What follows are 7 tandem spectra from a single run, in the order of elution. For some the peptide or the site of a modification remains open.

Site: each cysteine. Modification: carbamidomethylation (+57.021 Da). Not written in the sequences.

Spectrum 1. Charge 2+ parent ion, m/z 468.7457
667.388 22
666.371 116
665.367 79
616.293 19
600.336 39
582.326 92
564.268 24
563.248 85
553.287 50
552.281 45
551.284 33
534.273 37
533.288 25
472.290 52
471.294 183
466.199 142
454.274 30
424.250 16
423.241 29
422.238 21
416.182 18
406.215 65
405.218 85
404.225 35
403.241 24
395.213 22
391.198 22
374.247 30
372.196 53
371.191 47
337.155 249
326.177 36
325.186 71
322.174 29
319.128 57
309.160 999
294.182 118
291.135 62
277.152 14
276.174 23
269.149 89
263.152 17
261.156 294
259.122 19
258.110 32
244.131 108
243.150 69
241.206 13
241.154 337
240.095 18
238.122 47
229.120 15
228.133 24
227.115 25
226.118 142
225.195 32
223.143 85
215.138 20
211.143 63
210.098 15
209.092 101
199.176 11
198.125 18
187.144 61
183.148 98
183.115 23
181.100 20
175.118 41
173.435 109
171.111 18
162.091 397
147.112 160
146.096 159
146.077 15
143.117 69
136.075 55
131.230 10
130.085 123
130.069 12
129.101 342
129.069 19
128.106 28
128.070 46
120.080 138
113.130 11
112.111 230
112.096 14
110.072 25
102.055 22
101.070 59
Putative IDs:
* (+26.02)-FYEPINK (0.85)
Organism: Fusobacterium nucleatum
Peaks accounted for: imm(E) (102.055); imm(F) (120.080); y1-H2O (129.101); y1-NH3 (130.085); imm(Y) (136.075); a1 (146.096); y1 (147.112); int PI-CO (183.148); int PI (211.143); int IN (228.133); y2-NH3 (244.131); y2 (261.156); a2 (309.160); int PIN (325.186); b2 (337.155); y3 (374.247); y4-NH3 (454.274); b3 (466.199); y4 (471.294); b4 (563.248); y5-H2O (582.326); y5 (600.336)

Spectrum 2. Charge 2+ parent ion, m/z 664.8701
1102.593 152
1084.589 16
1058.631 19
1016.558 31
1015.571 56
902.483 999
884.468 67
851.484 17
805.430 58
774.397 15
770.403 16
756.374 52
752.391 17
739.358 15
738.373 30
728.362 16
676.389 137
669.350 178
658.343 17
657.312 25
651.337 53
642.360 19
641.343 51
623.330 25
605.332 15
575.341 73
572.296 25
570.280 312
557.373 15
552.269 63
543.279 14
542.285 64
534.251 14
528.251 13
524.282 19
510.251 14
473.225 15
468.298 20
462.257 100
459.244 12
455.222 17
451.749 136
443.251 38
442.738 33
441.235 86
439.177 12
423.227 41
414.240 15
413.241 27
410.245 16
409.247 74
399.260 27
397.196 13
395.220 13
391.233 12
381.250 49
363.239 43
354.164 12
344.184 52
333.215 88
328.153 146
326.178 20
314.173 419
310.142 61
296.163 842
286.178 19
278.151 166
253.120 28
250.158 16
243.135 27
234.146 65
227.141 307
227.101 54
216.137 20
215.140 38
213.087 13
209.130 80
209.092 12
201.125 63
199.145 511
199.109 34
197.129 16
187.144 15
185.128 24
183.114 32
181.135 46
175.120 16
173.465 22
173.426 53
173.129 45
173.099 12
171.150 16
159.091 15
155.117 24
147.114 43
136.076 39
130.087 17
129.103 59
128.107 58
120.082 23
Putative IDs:
* (+42.01)-ALSIPETLEVSK (0.85)
Organism: Fusobacterium nucleatum
Peaks accounted for: y1-H2O (129.103); y1-NH3 (130.087); y1 (147.114); int LS-CO (173.129); int LS-H2O (183.114); int TL-CO (187.144); int TL-H2O (197.129); a2 (199.145); int LS (201.125); b2-H2O (209.130); int TL (215.140); y2-H2O (216.137); b2 (227.141); y2 (234.146); int LE (243.135); a3 (286.178); b3-H2O (296.163); int PET-H2O (310.142); b3 (314.173); int PET (328.153); y3 (333.215); int ETL (344.184); b4-H2O (409.247); int IPET (441.235); y8-H2O++ (442.738); int TLEV (443.251); y8++ (451.749); y4 (462.257); int ETLE (473.225); int PETLE (570.280); y5 (575.341); int PETLEV (669.350); y6 (676.389); y7 (805.430); y8-H2O (884.468); y8 (902.483); y9 (1015.571); y10-H2O (1084.589); y10 (1102.593)

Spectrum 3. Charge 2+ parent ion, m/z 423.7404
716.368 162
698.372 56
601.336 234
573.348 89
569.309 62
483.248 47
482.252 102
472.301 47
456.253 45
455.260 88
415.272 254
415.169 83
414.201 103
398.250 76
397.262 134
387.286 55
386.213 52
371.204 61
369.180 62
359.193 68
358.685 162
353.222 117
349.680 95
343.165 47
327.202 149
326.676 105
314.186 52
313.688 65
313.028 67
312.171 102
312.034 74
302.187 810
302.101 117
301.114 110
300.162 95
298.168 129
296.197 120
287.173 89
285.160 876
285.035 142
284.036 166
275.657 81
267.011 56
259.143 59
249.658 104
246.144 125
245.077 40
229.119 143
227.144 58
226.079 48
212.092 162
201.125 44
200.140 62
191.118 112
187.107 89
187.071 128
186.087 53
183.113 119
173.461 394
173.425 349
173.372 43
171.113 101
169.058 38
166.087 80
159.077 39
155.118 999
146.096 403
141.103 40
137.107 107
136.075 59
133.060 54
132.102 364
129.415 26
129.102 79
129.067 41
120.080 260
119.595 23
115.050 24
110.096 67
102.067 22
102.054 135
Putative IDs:
* (+26.02)-FKIGENI (0.85)
Organism: Fusobacterium nucleatum
Peaks accounted for: imm(E) (102.054); imm(F) (120.080); y1 (132.102); a1 (146.096); y2-NH3 (229.119); y2 (246.144); b2-NH3 (285.160); int GEN (301.114); b2 (302.187); b6-NH3++ (349.680); b3-H2O (397.262); b3-NH3 (398.250); y4-H2O (414.201); b3 (415.272); b4-NH3 (455.260); b4 (472.301); b5 (601.336)

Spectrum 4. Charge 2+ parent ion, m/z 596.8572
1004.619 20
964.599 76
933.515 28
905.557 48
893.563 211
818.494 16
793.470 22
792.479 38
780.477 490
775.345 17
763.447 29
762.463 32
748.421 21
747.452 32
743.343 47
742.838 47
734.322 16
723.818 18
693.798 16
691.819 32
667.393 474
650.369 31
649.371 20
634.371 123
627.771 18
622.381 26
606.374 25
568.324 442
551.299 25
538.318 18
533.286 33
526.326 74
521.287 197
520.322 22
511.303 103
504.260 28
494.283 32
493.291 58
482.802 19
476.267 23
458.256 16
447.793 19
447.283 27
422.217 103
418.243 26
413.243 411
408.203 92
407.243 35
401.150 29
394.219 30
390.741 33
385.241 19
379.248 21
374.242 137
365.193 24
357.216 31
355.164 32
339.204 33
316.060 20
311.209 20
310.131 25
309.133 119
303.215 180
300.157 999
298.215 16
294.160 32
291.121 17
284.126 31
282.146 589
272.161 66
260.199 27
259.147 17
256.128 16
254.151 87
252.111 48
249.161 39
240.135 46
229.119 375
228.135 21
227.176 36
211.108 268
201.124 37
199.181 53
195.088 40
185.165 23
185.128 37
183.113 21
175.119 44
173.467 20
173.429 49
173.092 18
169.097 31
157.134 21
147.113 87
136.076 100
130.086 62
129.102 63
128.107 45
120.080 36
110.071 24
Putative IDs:
* (+27.99)-VTALLVGHNIK (0.90)
Organism: Fusobacterium nucleatum
Peaks accounted for: imm(H) (110.071); y1-H2O (129.102); y1-NH3 (130.086); y1 (147.113); int AL-CO (157.134); int TA (173.092); int AL (185.128); int GH (195.088); int LL-CO (199.181); a2 (201.124); b2-H2O (211.108); int LL (227.176); int NI (228.135); b2 (229.119); int HN (252.111); y2 (260.199); a3 (272.161); b3-H2O (282.146); int VGH (294.160); int ALL (298.215); b3 (300.157); int GHN (309.133); y3-NH3 (357.216); int HNI (365.193); y3 (374.242); y7++ (390.741); int LVGH (407.243); int VGHN (408.203); b4 (413.243); int GHNI (422.217); y8++ (447.283); b9-H2O++ (458.256); y9++ (482.802); y4-H2O (493.291); y4 (511.303); b5 (526.326); y5-NH3 (551.299); y5 (568.324); y6-NH3 (650.369); y6 (667.393); y7-NH3 (763.447); y7 (780.477); y8 (893.563); b9 (933.515); y9 (964.599)

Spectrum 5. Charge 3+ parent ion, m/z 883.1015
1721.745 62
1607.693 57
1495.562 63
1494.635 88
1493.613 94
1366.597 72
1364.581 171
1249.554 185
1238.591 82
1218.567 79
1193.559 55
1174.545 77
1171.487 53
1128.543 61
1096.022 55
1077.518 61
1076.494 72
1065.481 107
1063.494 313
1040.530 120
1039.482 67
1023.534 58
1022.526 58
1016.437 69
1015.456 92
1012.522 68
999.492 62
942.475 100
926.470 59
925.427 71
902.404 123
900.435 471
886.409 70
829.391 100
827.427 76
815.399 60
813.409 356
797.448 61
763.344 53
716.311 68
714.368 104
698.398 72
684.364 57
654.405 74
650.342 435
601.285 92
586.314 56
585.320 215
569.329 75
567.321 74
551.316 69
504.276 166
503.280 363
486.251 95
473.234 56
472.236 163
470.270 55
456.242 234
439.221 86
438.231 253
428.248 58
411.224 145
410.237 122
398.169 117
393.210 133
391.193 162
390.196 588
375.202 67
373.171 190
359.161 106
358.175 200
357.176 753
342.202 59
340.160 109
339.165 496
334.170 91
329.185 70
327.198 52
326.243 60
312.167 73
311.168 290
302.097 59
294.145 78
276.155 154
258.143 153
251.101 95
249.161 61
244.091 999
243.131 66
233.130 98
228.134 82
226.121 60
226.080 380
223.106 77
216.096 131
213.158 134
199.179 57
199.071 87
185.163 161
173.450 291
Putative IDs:
* ENLVILDKDLEDGEYSYFINEK at M+1 (0.99)
Organism: Fusobacterium nucleatum
Peaks accounted for: int LV-CO (185.163); int LV (213.158); a2 (216.096); int YS-CO (223.106); b2-H2O (226.080); int NL (228.134); int LE (243.131); b2 (244.091); int YS (251.101); y2-H2O (258.143); y2 (276.155); int EDG (302.097); int LVI (326.243); int NLV (327.198); a3 (329.185); b3-H2O (339.165); int ILD (342.202); b3 (357.176); y3-NH3 (373.171); int FIN (375.202); y3 (390.196); int SYF (398.169); a4 (428.248); b4-H2O (438.231); b4-NH3 (439.221); b4 (456.242); int LDKD (472.236); y4-NH3 (486.251); y4 (503.280); b5-H2O (551.316); b5 (569.329); y5 (650.342); b7 (797.448); y6 (813.409); y7 (900.435); y15++ (925.427); b9-H2O (1022.526); b9-NH3 (1023.534); y17++ (1039.482); y8 (1063.494); y18++ (1096.022); y9-H2O (1174.545); y20-NH3++ (1193.559); y10 (1249.554); y11 (1364.581); y12 (1493.613); y14 (1721.745)

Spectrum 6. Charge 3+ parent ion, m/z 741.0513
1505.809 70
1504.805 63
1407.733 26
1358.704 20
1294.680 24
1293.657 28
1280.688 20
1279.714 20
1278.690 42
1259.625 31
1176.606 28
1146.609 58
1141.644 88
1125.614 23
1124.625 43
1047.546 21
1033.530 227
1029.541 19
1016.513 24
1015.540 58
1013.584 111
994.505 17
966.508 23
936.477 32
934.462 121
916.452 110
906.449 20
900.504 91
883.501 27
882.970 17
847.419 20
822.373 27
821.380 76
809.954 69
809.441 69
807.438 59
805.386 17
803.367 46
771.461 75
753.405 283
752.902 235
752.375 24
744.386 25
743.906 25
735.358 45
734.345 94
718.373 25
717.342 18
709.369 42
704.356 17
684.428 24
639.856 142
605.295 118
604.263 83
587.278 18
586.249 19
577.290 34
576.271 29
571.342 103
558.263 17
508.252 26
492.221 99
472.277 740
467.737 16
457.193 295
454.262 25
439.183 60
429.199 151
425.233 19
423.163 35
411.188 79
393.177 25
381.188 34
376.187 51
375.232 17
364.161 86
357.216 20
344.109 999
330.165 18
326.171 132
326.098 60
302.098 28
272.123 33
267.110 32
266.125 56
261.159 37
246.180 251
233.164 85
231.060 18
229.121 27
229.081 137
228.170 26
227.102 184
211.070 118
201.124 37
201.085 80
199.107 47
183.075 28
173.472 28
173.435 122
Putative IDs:
* (+42.01)-ADDLFIPEHQLESIVPEVK (0.45)
* (+42.01)-ADDLFLPEHQLESIVPEVK (0.45)
I/L variants: identical fragment masses.
Peaks accounted for for the first candidate: int PE-CO (199.107); a2 (201.085); int SI (201.124); b2-H2O (211.070); int PE (227.102); y2-H2O (228.170); b2 (229.081); int DD (231.060); int LF-CO (233.164); y2 (246.180); int LF (261.159); int HQ (266.125); int EH (267.110); b3-H2O (326.098); int VPE (326.171); int LES (330.165); b3 (344.109); y3-H2O (357.216); int PEH (364.161); int DLF (376.187); a4 (429.199); b4-H2O (439.183); y4-H2O (454.262); b4 (457.193); y4 (472.277); int PEHQ (492.221); int EHQL (508.252); y5 (571.342); b5-H2O (586.249); b5 (604.263); y11++ (639.856); y6 (684.428); b6 (717.342); int PEHQLE (734.345); y13-H2O++ (743.906); y13-NH3++ (744.386); y13++ (752.902); y13++ isotope (753.405); y7 (771.461); y14++ (809.441); y15++ (882.970); y8 (900.504); y9 (1013.584); y10-NH3 (1124.625); y10 (1141.644); y11 (1278.690); y12 (1407.733); y13 (1504.805); y13 isotope (1505.809)

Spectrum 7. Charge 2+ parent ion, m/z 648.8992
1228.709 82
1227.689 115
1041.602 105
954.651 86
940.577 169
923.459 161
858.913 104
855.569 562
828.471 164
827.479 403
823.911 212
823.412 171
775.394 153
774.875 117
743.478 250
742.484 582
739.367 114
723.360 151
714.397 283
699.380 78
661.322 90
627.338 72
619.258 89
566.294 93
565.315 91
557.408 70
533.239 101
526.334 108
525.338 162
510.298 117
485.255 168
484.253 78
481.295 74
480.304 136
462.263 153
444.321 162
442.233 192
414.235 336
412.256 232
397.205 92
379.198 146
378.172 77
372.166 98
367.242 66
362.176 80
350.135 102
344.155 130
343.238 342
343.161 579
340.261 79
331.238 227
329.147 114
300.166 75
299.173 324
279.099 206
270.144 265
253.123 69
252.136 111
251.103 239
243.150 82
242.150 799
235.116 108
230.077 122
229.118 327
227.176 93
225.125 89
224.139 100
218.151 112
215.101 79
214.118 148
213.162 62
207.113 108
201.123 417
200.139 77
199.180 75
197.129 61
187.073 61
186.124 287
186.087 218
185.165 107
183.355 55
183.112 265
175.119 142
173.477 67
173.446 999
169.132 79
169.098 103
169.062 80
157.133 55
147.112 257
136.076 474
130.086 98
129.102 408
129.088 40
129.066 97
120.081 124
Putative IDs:
* LN(+0.98)NVIGQILLAK (0.98)
Organism: Fusobacterium nucleatum
Peaks accounted for: y1-H2O (129.102); y1-NH3 (130.086); y1 (147.112); y2-H2O (200.139); a2 (201.123); y2 (218.151); b2 (229.118); int IGQ (299.173); int N(+0.98)NV (329.147); y3 (331.238); int ILL (340.261); b3 (343.161); y6++ (343.238); int IGQI (412.256); a4 (414.235); b4 (442.233); y4 (444.321); y10-NH3++ (526.334); y5 (557.408); b7-NH3 (723.360); y7 (742.484); y8 (855.569); y9 (954.651)

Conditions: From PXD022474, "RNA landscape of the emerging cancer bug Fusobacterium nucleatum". The sample originates from Fusobacterium nucleatum subsp. nucleatum ATCC 23726. Recorded for this sample: strain: ATCC 23726. Protein cleavage by trypsin. Spectra were acquired by HCD fragmentation; the instrument was Orbitrap Fusion.